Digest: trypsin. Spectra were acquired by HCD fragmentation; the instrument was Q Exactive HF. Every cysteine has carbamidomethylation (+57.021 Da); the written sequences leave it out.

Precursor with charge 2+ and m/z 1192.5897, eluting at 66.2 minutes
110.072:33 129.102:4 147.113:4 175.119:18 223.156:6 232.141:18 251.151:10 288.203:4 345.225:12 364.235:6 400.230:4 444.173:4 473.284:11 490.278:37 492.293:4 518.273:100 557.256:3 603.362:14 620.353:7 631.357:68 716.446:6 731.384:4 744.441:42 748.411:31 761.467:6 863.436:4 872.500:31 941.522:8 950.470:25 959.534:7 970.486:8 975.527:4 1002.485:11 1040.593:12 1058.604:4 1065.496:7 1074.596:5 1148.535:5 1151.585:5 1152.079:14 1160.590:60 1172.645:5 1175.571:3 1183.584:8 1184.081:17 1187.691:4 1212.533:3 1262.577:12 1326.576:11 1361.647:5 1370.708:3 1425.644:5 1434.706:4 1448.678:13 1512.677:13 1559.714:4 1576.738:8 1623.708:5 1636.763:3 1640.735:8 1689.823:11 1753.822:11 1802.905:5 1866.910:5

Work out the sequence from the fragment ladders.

Precursor record: m/z 1192.5897 | charge 2+ | neutral mass 2383.165 Da.

y ladder as read from the C-terminus, with water plus a proton (19.018) as the base:
y1 175.119: +156.101 = R
y2 232.141: +57.022 = G
y3 345.225: +113.084 = L/I
y4 473.284: +128.059 = Q
y5 620.353: +147.069 = F
y6 748.411: +128.058 = Q
y7 863.436: +115.025 = D
y8 950.470: +87.034 = S
y9 1065.496: +115.026 = D
y10 1212.533: +147.037 = M(+15.99)
y11 1326.576: +114.043 = N
y12 1425.644: +99.068 = V
y13 1512.677: +87.033 = S
y14 1640.735: +128.058 = Q
y15 1753.822: +113.087 = L/I
y16 1866.910: +113.088 = L/I
From the final y ion to the whole peptide (MH+): 517.26 = an unread stretch

The b ions, taken from the N-terminus, build up from a proton (1.007):
b? 518.273: +517.266 = an unread stretch
b? 631.357: +113.084 = L/I
b? 744.441: +113.084 = L/I
b? 872.500: +128.059 = Q
b? 959.534: +87.034 = S
b? 1058.604: +99.070 = V
b? 1172.645: +114.041 = N
b? 1434.706: +262.061 = possibly D + M(+15.99), or M + M
b? 1636.763: +202.057 = possibly D + S

What the steps support is {517.266}LLQSVNM(ox)DSDQFQLGR; they leave the rest open. Any L could be I.

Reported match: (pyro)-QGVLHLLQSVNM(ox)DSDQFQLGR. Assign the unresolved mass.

517.266 = (pyro)-QGVLH (calculated 517.265)
The whole peptide comes to 2383.159 Da, against 2383.165 measured.

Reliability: near certain, 99%
Annotated peaks:
Imm-H 110.072
y1 175.119
internal LH-CO 223.156
y2 232.141
internal LH 251.151
y3 345.225
internal LHL 364.235
y4 473.284
a5 490.278
internal HLLQ 492.293
b5 518.273
a6 603.362
y5 620.353
b6 631.357
a7 716.446
y6-NH3 731.384
b7 744.441
y6 748.411
y7 863.436
b8 872.500
b9-H2O 941.522
y8 950.470
b9 959.534
y17-CH4SO^2+ 970.486
y17^2+ 1002.485
b10-H2O 1040.593
b10 1058.604
y9 1065.496
y10-CH4SO 1148.535
precursor-CH4SO^2+ 1160.590
b11 1172.645
precursor-H2O^2+ 1183.584
precursor-NH3^2+ 1184.081
y10 1212.533
y11-CH4SO 1262.577
y11 1326.576
y12-CH4SO 1361.647
b13-CH4SO 1370.708
y12 1425.644
b13 1434.706
y13-CH4SO 1448.678
y13 1512.677
y14-CH4SO 1576.738
y14-NH3 1623.708
b15 1636.763
y14 1640.735
y15-CH4SO 1689.823
y15 1753.822
y16-CH4SO 1802.905
y16 1866.910